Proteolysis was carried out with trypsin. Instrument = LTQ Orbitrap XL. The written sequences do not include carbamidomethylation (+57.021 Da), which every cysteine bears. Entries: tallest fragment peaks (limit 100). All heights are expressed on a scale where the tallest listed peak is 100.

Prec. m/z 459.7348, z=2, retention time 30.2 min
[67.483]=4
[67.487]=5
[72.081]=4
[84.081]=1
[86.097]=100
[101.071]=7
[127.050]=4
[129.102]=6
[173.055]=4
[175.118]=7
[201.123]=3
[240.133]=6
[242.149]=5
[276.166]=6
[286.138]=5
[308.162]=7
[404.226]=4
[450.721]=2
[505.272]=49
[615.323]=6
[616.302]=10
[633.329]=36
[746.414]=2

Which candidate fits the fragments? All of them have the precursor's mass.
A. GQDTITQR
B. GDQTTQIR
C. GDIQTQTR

Chosen: C (GDIQTQTR). The number of matched b and y ions is 3 for A, 3 for B and 8 for C.

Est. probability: 99%
Matched peaks:
- 86.097: Imm-L/I
- 101.071: Imm-Q
- 173.055: b2
- 175.118: y1
- 242.149: int IQ
- 276.166: y2
- 286.138: b3
- 308.162: y5-H2O++
- 404.226: y3
- 505.272: y4
- 615.323: y5-H2O
- 616.302: y5-NH3
- 633.329: y5
- 746.414: y6